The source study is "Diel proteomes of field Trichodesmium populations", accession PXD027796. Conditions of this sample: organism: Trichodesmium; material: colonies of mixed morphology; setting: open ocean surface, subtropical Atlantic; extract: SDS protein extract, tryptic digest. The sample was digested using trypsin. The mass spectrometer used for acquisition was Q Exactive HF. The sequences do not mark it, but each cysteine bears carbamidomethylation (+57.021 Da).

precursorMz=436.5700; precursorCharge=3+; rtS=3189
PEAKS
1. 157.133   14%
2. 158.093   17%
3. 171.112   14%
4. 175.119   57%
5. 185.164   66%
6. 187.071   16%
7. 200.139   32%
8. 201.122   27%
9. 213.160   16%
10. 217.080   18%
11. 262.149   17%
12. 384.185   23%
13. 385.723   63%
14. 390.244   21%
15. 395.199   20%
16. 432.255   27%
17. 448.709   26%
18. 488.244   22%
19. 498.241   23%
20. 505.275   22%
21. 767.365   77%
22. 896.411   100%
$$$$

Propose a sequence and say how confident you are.
1. AKIVEFDDKSR (prob. 0.99)

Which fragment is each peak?
175.119 y1+, 262.149 y2+, 390.244 y3+, 505.275 y4+, 767.365 y6+, 384.185 y6++, 896.411 y7+, 448.709 y7++, 498.241 y8++, 200.139 b2+, 158.093 y1-NH3+, 488.244 y4-NH3+, 185.164 IV-CO internal, 213.160 IV internal